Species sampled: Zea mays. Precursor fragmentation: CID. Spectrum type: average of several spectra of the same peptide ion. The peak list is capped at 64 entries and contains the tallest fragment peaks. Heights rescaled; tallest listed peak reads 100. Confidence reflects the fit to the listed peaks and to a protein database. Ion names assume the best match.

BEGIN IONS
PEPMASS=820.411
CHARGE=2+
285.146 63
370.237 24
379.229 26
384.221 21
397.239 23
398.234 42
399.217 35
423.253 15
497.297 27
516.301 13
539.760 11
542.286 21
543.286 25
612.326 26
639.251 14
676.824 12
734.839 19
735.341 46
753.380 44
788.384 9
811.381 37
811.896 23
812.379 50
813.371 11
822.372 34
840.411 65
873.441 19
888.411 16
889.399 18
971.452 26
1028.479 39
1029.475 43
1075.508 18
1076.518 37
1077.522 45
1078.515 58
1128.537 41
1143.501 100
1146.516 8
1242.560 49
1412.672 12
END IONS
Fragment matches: 285.15 b3; 370.24 a4; 384.22 int NGLV; 398.23 b4; 423.25 y3; 497.30 b5; 612.33 b6; 753.38 y6; 811.38 precursor-18^2+; 811.90 precursor-17^2+; 840.41 y7; 971.45 y8; 1028.48 y9; 1029.48 y9 isotope; 1143.50 y10; 1242.56 y11; 1412.67 y13
Hits:
- INGLVDGMSGSWYIK - 0.99
Molecular formula: C74H114N18O22S
Explained intensity: 52%
Order not fixed by the main ion series: I1-N2, G10-W12, Y13-K15